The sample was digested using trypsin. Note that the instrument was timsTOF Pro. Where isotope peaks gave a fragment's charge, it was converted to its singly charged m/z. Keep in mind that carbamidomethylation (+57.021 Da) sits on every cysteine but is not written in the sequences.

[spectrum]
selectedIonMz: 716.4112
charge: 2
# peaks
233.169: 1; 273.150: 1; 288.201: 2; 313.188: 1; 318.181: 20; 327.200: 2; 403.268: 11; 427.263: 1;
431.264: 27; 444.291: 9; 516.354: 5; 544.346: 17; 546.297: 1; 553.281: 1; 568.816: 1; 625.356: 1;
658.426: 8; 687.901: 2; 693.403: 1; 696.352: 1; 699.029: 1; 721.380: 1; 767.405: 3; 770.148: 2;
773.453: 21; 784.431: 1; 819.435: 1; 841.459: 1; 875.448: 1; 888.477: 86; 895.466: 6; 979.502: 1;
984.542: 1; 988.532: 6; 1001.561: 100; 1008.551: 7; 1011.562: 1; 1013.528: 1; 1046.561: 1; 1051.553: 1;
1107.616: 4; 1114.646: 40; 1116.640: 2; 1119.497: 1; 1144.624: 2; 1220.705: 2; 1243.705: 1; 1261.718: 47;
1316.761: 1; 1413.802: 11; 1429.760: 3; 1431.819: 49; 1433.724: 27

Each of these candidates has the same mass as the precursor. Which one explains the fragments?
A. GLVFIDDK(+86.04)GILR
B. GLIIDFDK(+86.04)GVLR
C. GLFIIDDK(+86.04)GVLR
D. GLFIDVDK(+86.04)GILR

C
Matched b and y ions by option: 4 for A, 8 for B, 14 for C and 9 for D.

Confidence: 0.90
Fragment matches: y2 (288.201), b3 (318.181), a4 (403.268), y4-NH3 (427.263), b4 (431.264), y4 (444.291), a5 (516.354), b5 (544.346), y5 (658.426), y11++ (687.901), y6 (773.453), y7 (888.477), y8-NH3 (984.542), b8 (988.532), y8 (1001.561), y9 (1114.646), b10 (1144.624), y10-H2O (1243.705), y10 (1261.718), precursor (1431.819)